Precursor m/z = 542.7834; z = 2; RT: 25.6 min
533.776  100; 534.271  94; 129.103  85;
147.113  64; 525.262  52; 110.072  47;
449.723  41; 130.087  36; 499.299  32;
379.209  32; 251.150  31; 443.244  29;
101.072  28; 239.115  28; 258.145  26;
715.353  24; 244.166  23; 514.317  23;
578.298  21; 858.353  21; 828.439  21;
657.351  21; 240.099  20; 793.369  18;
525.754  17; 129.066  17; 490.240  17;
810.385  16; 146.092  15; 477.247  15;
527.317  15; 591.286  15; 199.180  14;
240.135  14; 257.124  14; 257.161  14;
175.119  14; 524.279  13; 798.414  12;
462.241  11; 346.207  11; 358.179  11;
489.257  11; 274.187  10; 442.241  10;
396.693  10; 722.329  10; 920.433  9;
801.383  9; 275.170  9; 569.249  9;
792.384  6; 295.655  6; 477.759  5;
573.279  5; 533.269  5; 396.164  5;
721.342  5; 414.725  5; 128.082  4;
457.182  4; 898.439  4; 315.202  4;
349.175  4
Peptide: QQLHTMAQK
Certainty: 99%
Not ruled out: none
Mods: none
Formula: C45H77N15O14S
Calculated monoisotopic mass: 1083.5495 Da
Mass error: +2.5 ppm
Matched intensity: 65%
Protein match: Histone deacetylase complex subunit SAP130 (SAP130, Q9H0E3)
Organism: Homo sapiens
Stretches of unproven order: none
Annotated peaks:
a1 101.072
imm. H 110.072
y1-18 129.103
y1-17 130.087
y1 147.113
b2-18 239.115
b2-17 240.099
int(LH) 251.150
b2 257.124
y2-18 257.161
y2-17 258.145
y2 275.170
b5-18(2+) 295.655
y3 346.207
y6-18(2+) 349.175
y6(2+) 358.179
int(QLH) 379.209
b7-18(2+) 396.693
y7(2+) 414.725
y4 477.247
b4-18 489.257
b4-17 490.240
precursor-18(2+) 533.776
precursor-17(2+) 534.271
y5 578.298
b5-17 591.286
y6 715.353
b6-18 721.342
b6-17 722.329
b7-18 792.384
b7-17 793.369
b7 810.385
y7 828.439
b8-18 920.433

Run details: Organism of origin: Homo sapiens. Conditions of this sample: material: cell line; strain: TOV112D. Digestion was done with trypsin. Fragmented by HCD.